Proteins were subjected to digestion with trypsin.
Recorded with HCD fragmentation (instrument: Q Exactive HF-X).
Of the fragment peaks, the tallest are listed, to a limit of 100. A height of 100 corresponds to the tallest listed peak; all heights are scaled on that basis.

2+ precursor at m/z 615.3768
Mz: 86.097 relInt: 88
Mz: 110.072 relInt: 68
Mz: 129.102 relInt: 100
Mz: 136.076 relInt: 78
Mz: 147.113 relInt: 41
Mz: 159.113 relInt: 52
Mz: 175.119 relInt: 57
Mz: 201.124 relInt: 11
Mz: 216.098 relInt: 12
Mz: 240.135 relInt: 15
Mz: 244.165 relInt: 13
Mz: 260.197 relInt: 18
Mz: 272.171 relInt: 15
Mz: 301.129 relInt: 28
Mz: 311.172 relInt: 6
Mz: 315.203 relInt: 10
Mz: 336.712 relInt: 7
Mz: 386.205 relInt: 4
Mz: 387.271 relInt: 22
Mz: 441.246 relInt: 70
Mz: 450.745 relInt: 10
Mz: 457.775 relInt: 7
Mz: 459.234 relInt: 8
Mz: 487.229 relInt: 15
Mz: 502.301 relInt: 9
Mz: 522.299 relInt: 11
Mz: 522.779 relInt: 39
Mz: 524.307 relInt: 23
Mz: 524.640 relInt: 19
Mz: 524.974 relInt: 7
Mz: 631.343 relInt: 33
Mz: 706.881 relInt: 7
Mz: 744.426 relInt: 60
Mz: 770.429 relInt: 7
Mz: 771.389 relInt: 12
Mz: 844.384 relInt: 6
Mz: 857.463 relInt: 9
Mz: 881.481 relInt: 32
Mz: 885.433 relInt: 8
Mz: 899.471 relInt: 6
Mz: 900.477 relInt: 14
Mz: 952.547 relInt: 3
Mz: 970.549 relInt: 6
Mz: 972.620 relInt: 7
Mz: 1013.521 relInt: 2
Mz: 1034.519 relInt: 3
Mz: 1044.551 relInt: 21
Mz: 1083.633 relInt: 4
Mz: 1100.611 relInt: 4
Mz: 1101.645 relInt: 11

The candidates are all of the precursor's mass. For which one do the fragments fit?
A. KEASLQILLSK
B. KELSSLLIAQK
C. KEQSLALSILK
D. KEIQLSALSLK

Choose C, KEQSLALSILK.

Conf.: secure, 99%
Fragment ions: 147.11 is y1, 260.20 is y2, 972.62 is y9, 1101.65 is y10, 386.21 is b3, 770.43 is b7, 857.46 is b8, 970.55 is b9, 1083.63 is b10, 129.10 is y1-H2O, 240.14 is b2-H2O, 952.55 is b9-H2O, 86.10 is imm. L/I